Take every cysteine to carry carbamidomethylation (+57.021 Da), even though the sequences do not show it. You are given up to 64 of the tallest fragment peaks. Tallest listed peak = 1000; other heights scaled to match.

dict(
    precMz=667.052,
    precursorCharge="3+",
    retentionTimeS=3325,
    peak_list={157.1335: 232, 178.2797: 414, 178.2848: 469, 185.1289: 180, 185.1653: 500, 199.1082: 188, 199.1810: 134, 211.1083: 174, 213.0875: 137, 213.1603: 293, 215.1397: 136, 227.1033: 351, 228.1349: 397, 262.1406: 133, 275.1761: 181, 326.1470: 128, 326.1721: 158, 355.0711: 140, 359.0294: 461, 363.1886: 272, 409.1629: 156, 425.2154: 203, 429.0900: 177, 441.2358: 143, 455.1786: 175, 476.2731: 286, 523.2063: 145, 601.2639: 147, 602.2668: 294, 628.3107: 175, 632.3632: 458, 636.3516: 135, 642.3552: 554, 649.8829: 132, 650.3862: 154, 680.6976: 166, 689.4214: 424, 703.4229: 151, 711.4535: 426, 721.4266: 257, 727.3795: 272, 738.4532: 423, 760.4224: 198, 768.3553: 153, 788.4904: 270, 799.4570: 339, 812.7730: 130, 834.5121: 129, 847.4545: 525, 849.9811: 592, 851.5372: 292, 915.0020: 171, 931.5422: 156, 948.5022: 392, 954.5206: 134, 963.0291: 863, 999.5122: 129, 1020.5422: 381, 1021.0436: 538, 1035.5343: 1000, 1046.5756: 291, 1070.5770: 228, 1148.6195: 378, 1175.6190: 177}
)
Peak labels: 1035.53 = y10, 847.45 = y8, 185.17 = a2, 632.36 = y6, 738.45 = b8, 228.13 = internal GLG, 948.50 = y9, 1148.62 = y11, 799.46 = y16-H2O++, 213.16 = b2, 851.54 = b9, 476.27 = y4, 363.19 = y3, 721.43 = b8-NH3, 760.42 = y7, 650.39 = b7-NH3, 262.14 = y2, 834.51 = b9-NH3
Peptide: VLNGLGIAILSTSQGVLTDK
Match probability: 0.50
Next best: VLNGLGIAIISTSQGVLTDK (0.50)
Mass alone cannot separate the I and L versions.

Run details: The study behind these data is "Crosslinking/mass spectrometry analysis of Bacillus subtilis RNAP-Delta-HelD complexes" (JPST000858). The sample: organism: Bacillus subtilis; material: purified RNA polymerase complex; genotype: RNAP from helD and rpoE (delta) deletion strain; treatment: delta and HelD added; extract: SEC-enriched crosslinked peptides; fraction: SEC fraction 6. Digestion protease: trypsin. MS instrument: Orbitrap Fusion Lumos.